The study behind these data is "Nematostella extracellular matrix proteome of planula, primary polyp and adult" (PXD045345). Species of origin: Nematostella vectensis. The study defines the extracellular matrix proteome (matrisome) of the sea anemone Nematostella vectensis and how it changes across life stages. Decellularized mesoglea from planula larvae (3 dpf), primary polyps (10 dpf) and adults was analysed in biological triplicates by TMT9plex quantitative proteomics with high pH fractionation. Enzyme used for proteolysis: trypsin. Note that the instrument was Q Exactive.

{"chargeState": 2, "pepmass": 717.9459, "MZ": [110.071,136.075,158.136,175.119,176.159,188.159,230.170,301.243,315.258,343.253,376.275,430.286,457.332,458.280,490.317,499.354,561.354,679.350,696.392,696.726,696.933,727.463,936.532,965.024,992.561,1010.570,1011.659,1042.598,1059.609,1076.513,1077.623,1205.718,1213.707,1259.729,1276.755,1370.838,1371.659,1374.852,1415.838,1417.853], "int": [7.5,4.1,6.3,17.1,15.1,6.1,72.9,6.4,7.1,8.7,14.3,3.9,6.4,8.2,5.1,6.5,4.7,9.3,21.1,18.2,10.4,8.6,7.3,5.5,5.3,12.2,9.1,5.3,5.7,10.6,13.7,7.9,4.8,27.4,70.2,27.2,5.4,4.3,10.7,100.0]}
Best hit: [TMT6plex]-LRVEFANK[TMT6plex]
Confidence: 90%
Modified residues: a TMT 6/10/11-plex tag on the N-terminus and a TMT 6/10/11-plex tag on K8; Formula: C60[13C]8H113N15[15N]2O16; Monoisotopic mass: 1433.8760 Da; Error: +0.8 ppm; Bond coverage: 6 of 7; Residues whose order the peaks leave open: V3-E4
Peak labels:
- 230.17: tag ion
- 315.26: a1
- 343.25: b1
- 376.28: y1
- 490.32: y2
- 499.35: b2
- 561.35: y3
- 727.46: b4
- 936.53: y6
- 1059.61: b7